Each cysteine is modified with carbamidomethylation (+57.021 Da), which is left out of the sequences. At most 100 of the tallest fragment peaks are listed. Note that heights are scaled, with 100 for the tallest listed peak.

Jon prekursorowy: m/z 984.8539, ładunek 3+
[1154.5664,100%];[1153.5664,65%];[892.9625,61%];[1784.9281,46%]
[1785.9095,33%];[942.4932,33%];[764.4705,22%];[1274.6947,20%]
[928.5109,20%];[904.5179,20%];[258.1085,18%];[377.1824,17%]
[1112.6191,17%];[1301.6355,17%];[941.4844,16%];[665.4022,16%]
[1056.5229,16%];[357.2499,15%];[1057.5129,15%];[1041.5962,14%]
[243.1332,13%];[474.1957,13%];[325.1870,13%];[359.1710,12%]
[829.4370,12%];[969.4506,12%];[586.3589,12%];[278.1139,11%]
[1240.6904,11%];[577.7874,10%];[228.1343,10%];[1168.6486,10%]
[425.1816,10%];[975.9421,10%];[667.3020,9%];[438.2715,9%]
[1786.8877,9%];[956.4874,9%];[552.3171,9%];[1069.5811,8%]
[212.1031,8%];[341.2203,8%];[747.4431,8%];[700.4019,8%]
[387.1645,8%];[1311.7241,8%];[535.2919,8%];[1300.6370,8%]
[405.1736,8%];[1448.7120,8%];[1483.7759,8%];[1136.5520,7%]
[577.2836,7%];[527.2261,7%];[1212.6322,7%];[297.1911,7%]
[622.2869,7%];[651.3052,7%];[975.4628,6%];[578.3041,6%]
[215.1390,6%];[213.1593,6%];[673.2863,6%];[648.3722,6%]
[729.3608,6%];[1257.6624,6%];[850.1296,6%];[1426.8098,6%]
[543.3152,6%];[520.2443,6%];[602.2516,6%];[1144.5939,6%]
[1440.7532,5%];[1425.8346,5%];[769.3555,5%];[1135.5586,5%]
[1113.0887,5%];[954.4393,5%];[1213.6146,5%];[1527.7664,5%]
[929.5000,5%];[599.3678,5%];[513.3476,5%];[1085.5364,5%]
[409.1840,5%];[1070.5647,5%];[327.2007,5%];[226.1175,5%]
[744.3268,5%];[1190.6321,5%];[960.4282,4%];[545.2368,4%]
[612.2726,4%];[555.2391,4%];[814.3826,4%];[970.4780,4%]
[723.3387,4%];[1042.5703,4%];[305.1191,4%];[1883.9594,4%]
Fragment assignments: 892.96 = y18++, 1784.93 = y18+, 942.49 = y19++, 1274.69 = y26++, 928.51 = y8+, 258.11 = b3+, 377.18 = a4+, 1112.62 = y10+, 1041.60 = y9+, 474.20 = internal PGFGD, 325.19 = internal PAGV, 359.17 = internal PGFG, 829.44 = y7+, 586.36 = y5+, 1240.69 = y12+, 228.13 = internal AGV, 1168.65 = b12+, 438.27 = internal PAGVL, 956.49 = b10+, 552.32 = internal PAGVLN, 1069.58 = b11+, 341.22 = internal LNI, 700.40 = y6+, 387.16 = b4-H2O+, 1311.72 = y13+, 405.17 = b4+, 1483.78 = y15+, 729.36 = b8+, 327.20 = internal VLN, 226.12 = internal PAG, 1190.63 = y24++, 545.24 = internal PGFGDA, 612.27 = b7-H2O+, 1883.96 = y19+
Peptide call: EAGFPAGVLNIVPGFGDAGAALVENPKVDK
Posterior probability: 0.99
Close rivals: none close
Formula: C134H210N34O41 | Precursor mass error: +0.2 ppm | Bond coverage: 16 of 29 | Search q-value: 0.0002 | Organism: Psylliodes chrysocephalus | Neutral mass: 2951.540 Da

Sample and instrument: Sample: Psylliodes chrysocephalus. Conditions of this sample: material: whole body, adult females (pool of 4). Protein cleavage by trypsin. Fragment spectra were generated by HCD and measured on Q Exactive.